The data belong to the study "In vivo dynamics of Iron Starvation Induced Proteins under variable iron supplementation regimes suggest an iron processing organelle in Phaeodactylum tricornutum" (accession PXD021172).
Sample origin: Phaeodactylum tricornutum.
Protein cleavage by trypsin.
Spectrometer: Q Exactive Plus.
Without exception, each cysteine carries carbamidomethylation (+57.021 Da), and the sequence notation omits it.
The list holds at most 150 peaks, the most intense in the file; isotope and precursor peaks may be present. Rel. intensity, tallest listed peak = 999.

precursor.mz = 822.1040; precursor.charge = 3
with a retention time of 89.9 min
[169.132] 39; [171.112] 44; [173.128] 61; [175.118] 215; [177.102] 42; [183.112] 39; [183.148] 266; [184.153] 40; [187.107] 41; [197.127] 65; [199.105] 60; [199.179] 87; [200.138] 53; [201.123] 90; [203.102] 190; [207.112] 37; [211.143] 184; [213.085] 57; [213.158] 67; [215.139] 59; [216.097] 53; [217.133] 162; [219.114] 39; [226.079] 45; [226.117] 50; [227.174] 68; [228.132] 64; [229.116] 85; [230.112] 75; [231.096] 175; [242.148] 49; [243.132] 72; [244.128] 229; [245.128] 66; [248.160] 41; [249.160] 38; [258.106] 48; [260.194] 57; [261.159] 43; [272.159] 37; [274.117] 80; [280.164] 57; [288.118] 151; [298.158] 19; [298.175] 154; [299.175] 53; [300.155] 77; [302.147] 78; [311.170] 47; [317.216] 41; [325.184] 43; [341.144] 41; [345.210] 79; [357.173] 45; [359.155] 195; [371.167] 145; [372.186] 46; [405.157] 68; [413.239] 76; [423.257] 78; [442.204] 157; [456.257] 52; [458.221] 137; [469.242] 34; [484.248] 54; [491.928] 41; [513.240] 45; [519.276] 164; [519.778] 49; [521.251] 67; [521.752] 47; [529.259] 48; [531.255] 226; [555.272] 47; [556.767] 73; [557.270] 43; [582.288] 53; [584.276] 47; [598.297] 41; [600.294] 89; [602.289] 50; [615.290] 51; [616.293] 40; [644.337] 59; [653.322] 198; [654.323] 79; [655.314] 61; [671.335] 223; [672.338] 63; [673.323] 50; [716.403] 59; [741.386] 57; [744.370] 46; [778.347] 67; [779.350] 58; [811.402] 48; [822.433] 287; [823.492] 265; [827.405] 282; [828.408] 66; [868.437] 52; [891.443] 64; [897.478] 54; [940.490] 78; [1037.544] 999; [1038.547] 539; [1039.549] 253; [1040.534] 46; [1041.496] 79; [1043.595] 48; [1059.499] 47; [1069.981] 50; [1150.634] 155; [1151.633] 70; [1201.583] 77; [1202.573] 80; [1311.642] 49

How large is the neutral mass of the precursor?
The expression (m/z − 1.00728) × 3 evaluates to 2463.290 Da.

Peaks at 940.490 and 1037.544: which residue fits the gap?
The interval measures 97.054 and matches proline (P), residue mass 97.053.

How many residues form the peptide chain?
Its length is 24 residues.

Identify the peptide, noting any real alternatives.
TEGAVAAAPFGSAAILPISWMYIK
Estimated confidence: very strong
Other candidates: none

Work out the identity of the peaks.
203.102 a2, 213.085 b2-H2O, 216.097 int(GSA), 228.132 int(GAV), 230.112 int(SAA), 231.096 b2, 242.148 int(AVA), 258.106 int(EGA), 260.194 y2, 280.164 int(PIS-H2O), 288.118 b3, 298.175 int(PIS), 299.175 int(PIS) iso1, 302.147 int(PFG), 311.170 int(AAAP), 341.144 b4-H2O, 357.173 int(EGAV), 359.155 b4, 405.157 int(SWM), 423.257 y3, 458.221 b5, 519.276 y8 2+, 519.778 y8 2+ iso1, 529.259 b6, 531.255 int(PFGSAA), 582.288 b7-H2O, 600.294 b7, 615.290 int(PISWM), 616.293 int(PISWM) iso1, 653.322 b8-H2O, 654.323 b8-H2O iso1, 671.335 b8, 672.338 b8 iso1, 827.405 y6, 828.408 y6 iso1, 897.478 y16 2+, 940.490 y7, 1037.544 y8, 1038.547 y8 iso1, 1039.549 y8 iso2, 1041.496 b12-H2O, 1059.499 b12, 1150.634 y9, 1151.633 y9 iso1, 1201.583 b14